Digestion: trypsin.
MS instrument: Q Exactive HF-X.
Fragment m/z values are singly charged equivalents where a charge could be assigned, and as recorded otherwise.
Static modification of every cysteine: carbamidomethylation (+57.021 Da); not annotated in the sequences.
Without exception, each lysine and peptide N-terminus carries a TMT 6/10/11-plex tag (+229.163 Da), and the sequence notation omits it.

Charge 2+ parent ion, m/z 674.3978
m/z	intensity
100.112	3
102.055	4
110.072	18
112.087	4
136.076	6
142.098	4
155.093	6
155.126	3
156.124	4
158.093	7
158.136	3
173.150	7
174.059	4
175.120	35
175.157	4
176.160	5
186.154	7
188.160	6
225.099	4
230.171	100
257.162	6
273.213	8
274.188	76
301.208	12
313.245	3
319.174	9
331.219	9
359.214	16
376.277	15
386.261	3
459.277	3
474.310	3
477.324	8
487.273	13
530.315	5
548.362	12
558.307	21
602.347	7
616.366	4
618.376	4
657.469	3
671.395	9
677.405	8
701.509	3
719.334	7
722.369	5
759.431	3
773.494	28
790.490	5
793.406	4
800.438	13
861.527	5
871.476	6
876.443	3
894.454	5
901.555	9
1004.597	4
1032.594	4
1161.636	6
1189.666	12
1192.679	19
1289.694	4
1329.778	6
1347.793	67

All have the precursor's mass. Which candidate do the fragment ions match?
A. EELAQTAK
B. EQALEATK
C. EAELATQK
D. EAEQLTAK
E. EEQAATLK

Choice B, EQALEATK. Matched b and y ion counts: 4 for A, 12 for B, 2 for C, 4 for D and 2 for E.

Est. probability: 0.99
Peak assignments:
102.055  Imm-E
230.171  intact tag
331.219  a1
359.214  b1
376.277  y1
459.277  a2
477.324  y2
487.273  b2
530.315  a3
548.362  y3
558.307  b3
671.395  b4
677.405  y4
790.490  y5
800.438  b5
861.527  y6
871.476  b6
1347.793  precursor